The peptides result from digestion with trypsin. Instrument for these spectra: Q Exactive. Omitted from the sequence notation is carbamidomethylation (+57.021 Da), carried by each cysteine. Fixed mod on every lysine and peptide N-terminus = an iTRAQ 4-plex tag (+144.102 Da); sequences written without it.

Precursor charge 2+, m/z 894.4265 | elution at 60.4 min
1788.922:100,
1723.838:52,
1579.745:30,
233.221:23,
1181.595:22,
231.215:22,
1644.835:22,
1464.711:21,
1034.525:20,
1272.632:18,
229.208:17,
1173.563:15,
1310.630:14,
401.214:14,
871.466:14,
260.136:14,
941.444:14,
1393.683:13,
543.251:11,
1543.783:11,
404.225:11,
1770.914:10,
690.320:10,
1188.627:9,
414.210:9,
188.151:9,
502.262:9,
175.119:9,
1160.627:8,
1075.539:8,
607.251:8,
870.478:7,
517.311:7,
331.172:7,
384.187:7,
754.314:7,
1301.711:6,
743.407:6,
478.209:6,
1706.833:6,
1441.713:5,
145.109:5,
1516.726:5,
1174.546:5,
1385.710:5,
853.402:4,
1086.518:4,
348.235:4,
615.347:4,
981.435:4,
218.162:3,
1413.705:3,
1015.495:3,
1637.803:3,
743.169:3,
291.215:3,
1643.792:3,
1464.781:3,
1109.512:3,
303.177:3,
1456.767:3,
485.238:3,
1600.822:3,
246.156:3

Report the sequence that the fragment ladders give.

Neutral mass 1786.838 Da (precursor m/z 894.4265, 2+).

y series, read from the C-terminus, beginning at water plus a proton (19.018):
y1 175.119: +156.101 = R
y3 401.214: +226.095 = a gap that fits E + P (order open)
y4 502.262: +101.048 = T
y5 615.347: +113.085 = L/I
y6 743.407: +128.060 = Q
y7 871.466: +128.059 = Q
y8 1034.525: +163.059 = Y
y9 1181.595: +147.070 = F
y10 1310.630: +129.035 = E
The last y ion falls 477.22 short of MH+, which corresponds to a gap that fits M(+15.99) + W, after taking off the terminal +144.10 (order open)

The b ladder begins at 1.007 (a proton) and is read from the N-terminus:
b1 260.136: +259.129 = D with the terminal +144.10
b2 331.172: +71.036 = A
b3 478.209: +147.037 = M(+15.99)
b4 607.251: +129.042 = E
b5 754.314: +147.063 = F

The steps fix DAM(ox)EFYQQLT[226.095 Da]R, where a mass stands for residues that they leave open. L is written for L/I.

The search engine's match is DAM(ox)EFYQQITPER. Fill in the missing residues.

PE weighs 226.095, for the gap of 226.095.
Peptide mass: 1786.832 Da (calculated).

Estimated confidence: 0.99
Identified fragments:
intact tag 145.109
y1 175.119
b1 260.136
a2 303.177
b2 331.172
y3-NH3 384.187
y3 401.214
b3-CH4SO 414.210
b3 478.209
y4-NH3 485.238
y4 502.262
b4-CH4SO 543.251
b4 607.251
y5 615.347
b5-CH4SO 690.320
y6 743.407
b5 754.314
y7 871.466
y8 1034.525
y9 1181.595
y10 1310.630
y11-CH4SO 1393.683
y12-CH4SO 1464.711